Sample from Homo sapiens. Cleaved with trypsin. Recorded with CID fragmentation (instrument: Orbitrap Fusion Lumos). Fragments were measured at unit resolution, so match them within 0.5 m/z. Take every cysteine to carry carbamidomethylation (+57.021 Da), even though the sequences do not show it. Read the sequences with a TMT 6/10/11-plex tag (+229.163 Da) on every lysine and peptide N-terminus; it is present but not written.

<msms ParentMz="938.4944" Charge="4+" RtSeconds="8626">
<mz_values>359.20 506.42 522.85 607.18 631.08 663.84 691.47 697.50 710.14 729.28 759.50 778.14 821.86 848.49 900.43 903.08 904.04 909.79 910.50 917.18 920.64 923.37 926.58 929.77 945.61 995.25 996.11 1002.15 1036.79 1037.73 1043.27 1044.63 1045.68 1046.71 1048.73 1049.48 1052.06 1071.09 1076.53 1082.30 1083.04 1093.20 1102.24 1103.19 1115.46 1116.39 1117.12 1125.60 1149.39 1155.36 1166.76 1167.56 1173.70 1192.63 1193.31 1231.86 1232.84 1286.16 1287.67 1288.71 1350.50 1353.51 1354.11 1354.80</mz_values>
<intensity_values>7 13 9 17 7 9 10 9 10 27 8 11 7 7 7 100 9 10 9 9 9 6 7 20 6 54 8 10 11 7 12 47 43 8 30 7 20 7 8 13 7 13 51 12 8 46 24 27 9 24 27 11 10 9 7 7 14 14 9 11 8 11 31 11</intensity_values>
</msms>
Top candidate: LSQTSNVDKEEEAVTIEMN(deam)EPVQLTFALR
How sure: 0.45
Other contenders: LSQTSNVDKEEEAVTIEMNEPVQLTFALR selected as M+1, 0.30; LSQTSN(deam)VDKEEEAVTIEMNEPVQLTFALR, 0.10; LSQ(deam)TSNVDKEEEAVTIEMNEPVQLTFALR, 0.10
Species: Homo sapiens | Precursor neutral mass: 3749.948 Da
Fragment annotation (best match): 359.20: y3; 506.42: y4; 522.85: y9++; 607.18: y5; 848.49: y7; 945.61: b13++; 995.25: b14++; 1036.79: b15-H2O++; 1044.63: y9; 1093.20: b16-H2O++; 1102.24: b16++; 1166.76: b17++; 1173.70: y10; 1288.71: y11; 1354.11: b20++